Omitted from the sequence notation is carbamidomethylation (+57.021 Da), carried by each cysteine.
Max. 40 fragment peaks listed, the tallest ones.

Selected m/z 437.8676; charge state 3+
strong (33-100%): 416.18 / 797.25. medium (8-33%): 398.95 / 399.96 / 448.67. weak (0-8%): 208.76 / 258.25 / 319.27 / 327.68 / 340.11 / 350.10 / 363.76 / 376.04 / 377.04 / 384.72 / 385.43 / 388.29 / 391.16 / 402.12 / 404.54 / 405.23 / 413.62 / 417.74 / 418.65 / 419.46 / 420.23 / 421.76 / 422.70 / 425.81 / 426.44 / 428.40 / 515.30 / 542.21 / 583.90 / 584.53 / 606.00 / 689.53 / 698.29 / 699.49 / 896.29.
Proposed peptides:
  RMS[Phospho]ENVVPSGR	almost certain, 99%
Molecular formula: C49H87N18O20PS
Explained intensity: 61%
Bond coverage: 4 of 10
Order not shown by the fragments: R1-N5, S9-R11
Labelled peaks:
* 258.25 = y5 2+
* 319.27 = y3
* 398.95 = b6 2+
* 416.18 = y4
* 448.67 = b7 2+ or b8-H3PO4 2+
* 515.30 = y5
* 698.29 = b5
* 699.49 = b5 iso1
* 797.25 = b6
* 896.29 = b7

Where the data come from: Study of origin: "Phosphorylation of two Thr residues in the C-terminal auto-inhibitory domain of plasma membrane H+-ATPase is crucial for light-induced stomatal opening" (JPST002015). Taxonomy: Arabidopsis thaliana. Sample details: material: guard cell protoplasts; extract: phosphopeptides (HAMMOC enrichment). Digestion of the proteins employed trypsin. The mass spectrometer used for acquisition was LTQ Orbitrap. Fragment masses are of low resolution, good to about 0.5 m/z.